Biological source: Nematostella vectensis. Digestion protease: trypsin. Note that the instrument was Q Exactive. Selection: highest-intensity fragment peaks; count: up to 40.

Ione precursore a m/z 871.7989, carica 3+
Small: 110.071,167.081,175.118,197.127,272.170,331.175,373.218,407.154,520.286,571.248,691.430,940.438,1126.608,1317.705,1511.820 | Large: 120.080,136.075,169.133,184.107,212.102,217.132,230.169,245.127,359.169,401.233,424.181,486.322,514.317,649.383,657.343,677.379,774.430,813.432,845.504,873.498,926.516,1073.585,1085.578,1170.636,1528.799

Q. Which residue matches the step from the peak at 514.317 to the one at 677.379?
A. Between the peaks lies a gap of 163.062, matching tyrosine (Y), for which the residue mass is 163.063.

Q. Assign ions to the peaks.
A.
y1 +R 175.118
y2 +P 272.170
y3 +T 373.218
y4 +F 520.286
y5 +H 657.343
y7 +GV 813.432
y8 +L 926.516
y9 +F 1073.585
y10 +P 1170.636
y11 +F 1317.705
y13 +PN 1528.799
b2 +(tmt)-GN 401.233
b3 +I 514.317
b4 +Y 677.379
b5 +P 774.430
b6 +V 873.498
b8 +PD 1085.578
a3 486.322
a4 649.383
a6 845.504
int PV-CO 169.133
int PN-CO 184.107
int PV 197.127
int PN 212.102
int FP-CO 217.132
int FP 245.127
int PNF 359.169
int PDPN 424.181
int PDPNF 571.248
imm. H 110.071
imm. F 120.080
imm. Y 136.075
cleaved tag 230.169

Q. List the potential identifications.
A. {"(tmt)-GNIYPVPDPNFPFLGVHFTPR": 0.99}

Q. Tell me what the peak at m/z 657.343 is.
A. m/z 657.343 is due to y5, that is, the last 5 residues (HFTPR), charge 1+.

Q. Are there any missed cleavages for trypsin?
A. No site was missed.